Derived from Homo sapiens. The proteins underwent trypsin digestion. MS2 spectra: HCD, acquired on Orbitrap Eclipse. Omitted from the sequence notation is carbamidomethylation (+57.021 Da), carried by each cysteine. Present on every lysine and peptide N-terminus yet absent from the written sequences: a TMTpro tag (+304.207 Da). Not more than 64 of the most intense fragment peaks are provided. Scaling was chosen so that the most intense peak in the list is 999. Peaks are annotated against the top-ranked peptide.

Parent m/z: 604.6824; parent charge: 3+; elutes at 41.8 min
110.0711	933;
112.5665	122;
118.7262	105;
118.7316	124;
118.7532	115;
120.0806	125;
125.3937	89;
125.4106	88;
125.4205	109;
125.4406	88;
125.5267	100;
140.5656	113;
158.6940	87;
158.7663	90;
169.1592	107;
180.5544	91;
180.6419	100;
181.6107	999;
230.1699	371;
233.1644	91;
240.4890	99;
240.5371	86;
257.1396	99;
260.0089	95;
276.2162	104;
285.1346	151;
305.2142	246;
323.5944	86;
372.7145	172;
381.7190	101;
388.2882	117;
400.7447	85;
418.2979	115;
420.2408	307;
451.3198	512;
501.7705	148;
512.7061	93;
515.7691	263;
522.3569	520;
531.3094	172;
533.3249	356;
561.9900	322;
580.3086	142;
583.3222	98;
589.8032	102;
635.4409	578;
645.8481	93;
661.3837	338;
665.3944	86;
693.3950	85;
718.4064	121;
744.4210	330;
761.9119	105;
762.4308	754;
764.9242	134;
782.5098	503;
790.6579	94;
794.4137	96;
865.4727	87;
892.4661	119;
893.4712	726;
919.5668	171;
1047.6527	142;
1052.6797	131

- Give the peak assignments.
  110.0711: imm(H), 120.0806: imm(F), 257.1396: internal HF-CO, 285.1346: internal HF, 305.2142: intact tag, 420.2408: b1, 451.3198: y1, 515.7691: b6++, 522.3569: y2, 533.3249: b2, 635.4409: y3, 645.8481: b8++, 661.3837: b3, 744.4210: b4-H2O, 762.4308: b4, 782.5098: y4, 865.4727: a5, 893.4712: b5, 919.5668: y5

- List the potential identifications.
  #1 DLQTMHFLAK, 99%

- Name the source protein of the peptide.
  Centrosomal protein of 192 kDa (CEP192, Q8TEP8), residues 1652 to 1661.